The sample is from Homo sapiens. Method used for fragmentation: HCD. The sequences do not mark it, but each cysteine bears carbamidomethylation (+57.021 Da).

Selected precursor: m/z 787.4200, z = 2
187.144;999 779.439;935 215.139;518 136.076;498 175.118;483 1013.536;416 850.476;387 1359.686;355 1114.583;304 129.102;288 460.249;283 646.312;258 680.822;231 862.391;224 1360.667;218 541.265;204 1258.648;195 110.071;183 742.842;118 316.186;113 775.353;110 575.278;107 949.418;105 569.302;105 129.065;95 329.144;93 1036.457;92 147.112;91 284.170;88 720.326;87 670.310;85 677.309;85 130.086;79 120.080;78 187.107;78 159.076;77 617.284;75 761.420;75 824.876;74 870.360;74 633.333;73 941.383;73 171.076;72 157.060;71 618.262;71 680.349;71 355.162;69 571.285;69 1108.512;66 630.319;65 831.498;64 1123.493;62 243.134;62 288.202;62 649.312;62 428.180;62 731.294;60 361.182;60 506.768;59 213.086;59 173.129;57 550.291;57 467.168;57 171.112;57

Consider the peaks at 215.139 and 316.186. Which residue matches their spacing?
Observed difference: 101.047. Matching residue: threonine (T). Residue mass: 101.048.

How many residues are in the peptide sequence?
Residue count: 15.

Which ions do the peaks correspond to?
m/z 147.112: y1 +K
m/z 284.170: y2 +H
m/z 569.302: y5 +GEV
m/z 779.439: y7 +PI
m/z 850.476: y8 +A
m/z 1013.536: y9 +Y
m/z 1114.583: y10 +T
m/z 1258.648: y12 +GS
m/z 1359.686: y13 +T
m/z 680.349: y13++
m/z 215.139: b2 +TI
m/z 316.186: b3 +T
m/z 129.102: y1-H2O
m/z 130.086: y1-NH3
m/z 187.144: a2
m/z 159.076: TG internal
m/z 171.112: IG internal
m/z 633.333: PIGEVH internal
m/z 110.071: Imm-H
m/z 136.076: Imm-Y

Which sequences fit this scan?
TITGSTYAPIGEVHK (0.90)